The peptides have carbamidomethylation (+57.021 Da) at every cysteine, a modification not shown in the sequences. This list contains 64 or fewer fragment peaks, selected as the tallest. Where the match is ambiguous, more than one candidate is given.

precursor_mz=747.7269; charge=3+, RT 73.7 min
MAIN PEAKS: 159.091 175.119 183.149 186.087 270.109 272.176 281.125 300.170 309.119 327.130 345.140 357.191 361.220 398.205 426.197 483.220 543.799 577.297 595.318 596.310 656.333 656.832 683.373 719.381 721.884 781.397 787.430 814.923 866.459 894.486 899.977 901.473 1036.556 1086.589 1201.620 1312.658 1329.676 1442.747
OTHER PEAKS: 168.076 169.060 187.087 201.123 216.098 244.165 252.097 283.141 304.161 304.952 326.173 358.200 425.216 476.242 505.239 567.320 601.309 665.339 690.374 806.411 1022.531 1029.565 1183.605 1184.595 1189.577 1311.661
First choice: QGTGVGLWIQN[Deamidated]GKNPLTDSVR (confidence 99%)
Modified residues: deamidation on N11
Molecular formula: C97H157N29O32
Share of listed intensity explained: 76%
Backbone bonds with an ion: 15 of 20
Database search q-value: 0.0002
Organism: Dreissena polymorpha
Precursor neutral mass: 2240.159 Da
Residues the ladder does not order: Q1-G2, T3-V5, G6-L7, S19-V20
Fragment annotation: y7 = 787.430; y11 = 1201.620; imm. W = 159.091; y8 = 901.473; y3 = 361.220; y10 = 1086.589; b4-NH3 = 327.130; y12 = 1329.676; y5 = 577.297; internal GLW = 357.191; y1 = 175.119; b6-NH3 = 483.220; internal LW-CO = 272.176; y12-NH3^2 = 656.832; internal LW = 300.170; y12-NH3 = 1312.658; b8-H2O = 781.397; b7-H2O = 595.318; y12-H2O^2 = 656.333; y16^2 = 899.977; b3-NH3 = 270.109; y13^2 = 721.884; b5-NH3 = 426.197; b2 = 186.087; y10^2 = 543.799; b9-H2O = 894.486; b7-NH3 = 596.310; y13 = 1442.747; y14^2 = 814.923; y11^2 = 601.309; y11-NH3 = 1184.595; y4 = 476.242; internal GTG = 216.098; y9 = 1029.565; y14-NH3^2 = 806.411; y12-H2O = 1311.661; b5-H2O = 425.216; b2-H2O = 168.076; y12^2 = 665.339; b2-NH3 = 169.060; y6 = 690.374; y11-H2O = 1183.605

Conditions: Source organism: Dreissena polymorpha. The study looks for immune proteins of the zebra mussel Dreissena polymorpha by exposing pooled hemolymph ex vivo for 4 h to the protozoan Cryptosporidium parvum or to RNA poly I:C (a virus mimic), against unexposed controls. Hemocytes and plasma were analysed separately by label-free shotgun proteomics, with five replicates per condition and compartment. The protein sample was treated with trypsin for digestion. Which instrument? Q Exactive HF.